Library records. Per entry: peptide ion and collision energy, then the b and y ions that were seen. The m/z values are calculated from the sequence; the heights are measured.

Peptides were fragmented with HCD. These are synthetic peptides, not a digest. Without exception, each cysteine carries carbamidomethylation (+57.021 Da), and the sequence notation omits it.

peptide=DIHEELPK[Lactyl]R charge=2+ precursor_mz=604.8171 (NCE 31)
m=175.119 h=100 (y1)
m=229.118 h=16 (b2)
m=248.114 h=4 (b4++)
m=366.177 h=39 (b3)
m=369.177 h=22 (b6++)
m=375.235 h=2 (y2)
m=472.288 h=31 (y3)
m=490.762 h=79 (y7++)
m=585.372 h=19 (y4)
m=624.262 h=14 (b5)
m=714.414 h=47 (y5)
m=737.346 h=5 (b6)
m=843.457 h=62 (y6)
m=980.516 h=14 (y7)

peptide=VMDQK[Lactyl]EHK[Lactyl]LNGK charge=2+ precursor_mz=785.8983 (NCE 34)
m=147.113 h=41 (y1)
m=204.134 h=91 (y2)
m=231.116 h=55 (b2)
m=318.177 h=100 (y3)
m=346.143 h=34 (b3)
m=431.261 h=59 (y4)
m=474.202 h=15 (b4)
m=549.301 h=13 (y8++)
m=570.771 h=5 (b8++)
m=613.330 h=23 (y9++)
m=631.377 h=73 (y5)
m=670.844 h=58 (y10++)
m=674.318 h=14 (b5)
m=712.846 h=3 (b11++)
m=736.364 h=76 (y11++)
m=768.436 h=82 (y6)
m=803.360 h=12 (b6)
m=897.479 h=81 (y7)
m=940.419 h=38 (b7)
m=1097.595 h=69 (y8)
m=1140.535 h=56 (b8)
m=1225.654 h=21 (y9)
m=1253.620 h=37 (b9)
m=1340.680 h=88 (y10)
m=1367.662 h=21 (b10)
m=1424.684 h=6 (b11)
m=1471.721 h=12 (y11)

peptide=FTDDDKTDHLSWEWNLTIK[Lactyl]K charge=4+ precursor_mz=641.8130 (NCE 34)
m=147.113 h=38 (y1)
m=249.123 h=46 (b2)
m=347.229 h=97 (y2)
m=460.313 h=44 (y3)
m=479.177 h=13 (b4)
m=561.361 h=100 (y4)
m=674.445 h=34 (y5)
m=722.299 h=20 (b6)
m=788.488 h=20 (y6)
m=795.839 h=31 (b13++)
m=1075.433 h=14 (b9)

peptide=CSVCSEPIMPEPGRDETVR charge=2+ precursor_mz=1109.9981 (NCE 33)
m=175.119 h=89 (y1)
m=248.070 h=21 (b2)
m=274.187 h=8 (y2)
m=347.138 h=25 (b3)
m=375.235 h=25 (y3)
m=504.278 h=70 (y4)
m=507.169 h=14 (b4)
m=578.291 h=11 (y10++)
m=619.305 h=15 (y5)
m=723.244 h=14 (b6)
m=748.880 h=100 (y13++)
m=813.401 h=9 (y14++)
m=856.917 h=7 (y15++)
m=929.480 h=51 (y8)
m=936.933 h=9 (y16++)
m=1155.575 h=15 (y10)
m=1286.616 h=9 (y11)
m=1290.516 h=9 (b11)
m=1496.753 h=8 (y13)
m=1715.719 h=23 (b15)

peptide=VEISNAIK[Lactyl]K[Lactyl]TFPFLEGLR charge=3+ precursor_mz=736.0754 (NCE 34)
m=175.119 h=13 (y1)
m=229.118 h=26 (b2)
m=342.202 h=5 (b3)
m=345.224 h=12 (y3)
m=416.240 h=10 (y7++)
m=474.267 h=8 (y4)
m=587.351 h=10 (y5)
m=614.314 h=10 (b6)
m=727.398 h=7 (b7)
m=734.420 h=9 (y6)
m=831.472 h=100 (y7)
m=832.475 h=58 (y13++)
m=927.515 h=6 (b8)
m=978.541 h=25 (y8)
m=1079.588 h=25 (y9)
m=1279.704 h=8 (y10)

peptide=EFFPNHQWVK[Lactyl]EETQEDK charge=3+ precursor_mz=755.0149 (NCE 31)
m=147.113 h=39 (y1)
m=262.140 h=24 (y2)
m=277.118 h=98 (b2)
m=310.648 h=3 (y5++)
m=375.169 h=1 (y6++)
m=391.182 h=23 (y3)
m=424.187 h=20 (b3)
m=519.241 h=14 (y4)
m=521.239 h=11 (b4)
m=539.749 h=10 (y8++)
m=543.743 h=2 (b8++)
m=589.283 h=5 (y9++)
m=593.277 h=5 (b9++)
m=620.289 h=72 (y5)
m=693.336 h=8 (b10++)
m=749.331 h=57 (y6)
m=814.881 h=26 (y12++)
m=822.378 h=1 (b12++)
m=871.903 h=10 (y13++)
m=872.902 h=2 (b13++)
m=878.374 h=93 (y7)
m=920.429 h=76 (y14++)
m=993.963 h=16 (y15++)
m=1001.453 h=2 (b15++)
m=1078.490 h=100 (y8)
m=1086.479 h=3 (b8)
m=1177.558 h=26 (y9)
m=1185.548 h=26 (b9)
m=1363.638 h=21 (y10)
m=1491.696 h=3 (y11)
m=1643.749 h=3 (b12)
m=1744.797 h=4 (b13)

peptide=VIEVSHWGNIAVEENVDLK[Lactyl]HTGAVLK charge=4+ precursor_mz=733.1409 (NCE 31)
m=147.113 h=43 (y1)
m=213.160 h=100 (b2)
m=244.166 h=2 (y5++)
m=260.197 h=38 (y2)
m=309.187 h=1 (y8+++)
m=333.184 h=2 (b6++)
m=342.202 h=20 (b3)
m=359.265 h=12 (y3)
m=363.219 h=7 (y7++)
m=430.302 h=3 (y4)
m=454.735 h=1 (b8++)
m=463.277 h=6 (y8++)
m=487.324 h=14 (y5)
m=499.275 h=1 (y13+++)
m=511.756 h=22 (b9++)
m=519.819 h=9 (y9++)
m=542.290 h=3 (y14+++)
m=568.298 h=23 (b10++)
m=575.312 h=1 (y15+++)
m=577.332 h=23 (y10++)
m=588.372 h=25 (y6)
m=603.817 h=10 (b11++)
m=626.867 h=19 (y11++)
m=636.686 h=1 (y17+++)
m=665.362 h=9 (b6)
m=683.888 h=27 (y12++)
m=725.430 h=47 (y7)
m=748.409 h=24 (y13++)
m=781.397 h=2 (b20+++)
m=782.394 h=1 (b14++)
m=801.420 h=16 (y21+++)
m=812.931 h=46 (y14++)
m=815.080 h=1 (b21+++)
m=830.431 h=8 (y22+++)
m=851.441 h=8 (b7)
m=857.766 h=3 (b23+++)
m=862.465 h=63 (y15++)
m=863.454 h=26 (y23+++)
m=897.983 h=51 (y16++)
m=906.468 h=42 (y24+++)
m=908.462 h=11 (b8)
m=925.547 h=26 (y8)
m=944.163 h=10 (y25+++)
m=954.525 h=8 (y17++)
m=1011.547 h=2 (y18++)
m=1022.505 h=73 (b9)
m=1038.631 h=17 (y9)
m=1040.058 h=15 (y19++)
m=1133.097 h=7 (y20++)
m=1135.589 h=19 (b10)
m=1153.658 h=44 (y10)
m=1171.592 h=1 (b20++)
m=1206.627 h=17 (b11)
m=1222.116 h=3 (b21++)
m=1245.143 h=2 (y22++)
m=1252.726 h=13 (y11)
m=1286.146 h=2 (b23++)
m=1305.695 h=6 (b12)
m=1335.680 h=2 (b24++)
m=1366.769 h=7 (y12)
m=1495.812 h=6 (y13)
m=1624.854 h=3 (y14)
m=1723.922 h=1 (y15)

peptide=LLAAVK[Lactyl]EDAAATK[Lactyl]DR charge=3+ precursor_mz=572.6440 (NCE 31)
m=175.119 h=100 (y1)
m=227.175 h=29 (b2)
m=296.158 h=21 (y4++)
m=298.213 h=8 (b3)
m=331.677 h=1 (y5++)
m=369.250 h=10 (b4)
m=402.714 h=2 (y7++)
m=456.755 h=4 (b8++)
m=460.228 h=9 (y8++)
m=468.318 h=11 (b5)
m=490.262 h=31 (y3)
m=492.274 h=10 (b9++)
m=524.749 h=1 (y9++)
m=591.310 h=35 (y4)
m=662.347 h=35 (y5)
m=668.434 h=4 (b6)
m=674.341 h=3 (y11++)
m=733.384 h=22 (y6)
m=745.378 h=4 (y13++)
m=771.406 h=1 (b14++)
m=801.920 h=2 (y14++)
m=804.421 h=4 (y7)
m=912.504 h=5 (b8)
m=919.448 h=16 (y8)
m=1048.491 h=10 (y9)
m=1248.607 h=2 (y10)
m=1347.675 h=2 (y11)